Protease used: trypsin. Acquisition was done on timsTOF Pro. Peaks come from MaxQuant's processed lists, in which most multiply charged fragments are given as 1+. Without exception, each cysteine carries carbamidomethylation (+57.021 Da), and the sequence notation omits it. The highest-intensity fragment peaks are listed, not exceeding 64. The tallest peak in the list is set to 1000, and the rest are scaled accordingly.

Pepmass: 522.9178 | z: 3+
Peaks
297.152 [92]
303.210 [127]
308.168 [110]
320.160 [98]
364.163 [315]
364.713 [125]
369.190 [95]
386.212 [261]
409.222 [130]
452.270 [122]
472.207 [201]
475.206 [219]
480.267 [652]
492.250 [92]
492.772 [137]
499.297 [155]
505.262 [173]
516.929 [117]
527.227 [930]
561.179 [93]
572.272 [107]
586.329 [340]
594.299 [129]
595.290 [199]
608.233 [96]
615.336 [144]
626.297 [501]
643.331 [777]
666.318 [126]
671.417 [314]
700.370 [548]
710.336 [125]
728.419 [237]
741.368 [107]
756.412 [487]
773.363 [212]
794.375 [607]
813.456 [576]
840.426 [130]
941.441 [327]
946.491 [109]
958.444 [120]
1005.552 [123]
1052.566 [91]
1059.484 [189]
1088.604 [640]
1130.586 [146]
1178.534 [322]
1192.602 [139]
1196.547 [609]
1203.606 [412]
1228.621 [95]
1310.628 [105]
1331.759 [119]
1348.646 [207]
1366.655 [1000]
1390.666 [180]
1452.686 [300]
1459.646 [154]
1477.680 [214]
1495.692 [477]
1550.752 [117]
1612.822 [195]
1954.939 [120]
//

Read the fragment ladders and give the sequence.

The precursor has m/z 522.9178 and charge 3+, which gives a neutral mass of 1565.732 Da.

Series: y; read from: C-terminus; start: water plus a proton (19.018):
y? 364.163: +345.145 = a gap, not read here
y? 527.227: +163.064 = Y
y? 626.297: +99.070 = V
y? 773.363: +147.066 = F
y? 958.444: +185.081 = a gap consistent with A + N, or G + Q
y? 1059.484: +101.040 = T
y? 1196.547: +137.063 = H
y? 1366.655: +170.108 = a gap consistent with A + V, or G + L/I
y? 1495.692: +129.037 = E
Delta (MH+ - last y): 71.05 = A

b series, read from the N-terminus, beginning at a proton (1.007):
b? 666.318: +665.311 = a gap, not read here
b? 794.375: +128.057 = Q
b? 941.441: +147.066 = F

Across the two ladders, b 666.318 to the complement of y 958.444: 57.02 = G

Result: AE[170.108 Da]HTGQFVY[345.145 Da], incomplete where a mass is shown.

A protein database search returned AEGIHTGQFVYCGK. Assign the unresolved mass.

GI weighs 170.106, for the gap of 170.108.
C[Carbamidomethyl]GK weighs 345.147, for the gap of 345.145.
Whole peptide: calculated 1565.730 Da, measured 1565.732.

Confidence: 0.99
Fragment matches: y3 = 364.163, y4 = 527.227, y5 = 626.297, y6 = 773.363, y8 = 958.444, y9 = 1059.484, y10 = 1196.547, y12 = 1366.655, y13 = 1495.692, b7 = 666.318, b8 = 794.375, b9 = 941.441, y10-H2O = 1178.534, y12-H2O = 1348.646, y13-H2O = 1477.680, GIH internal = 308.168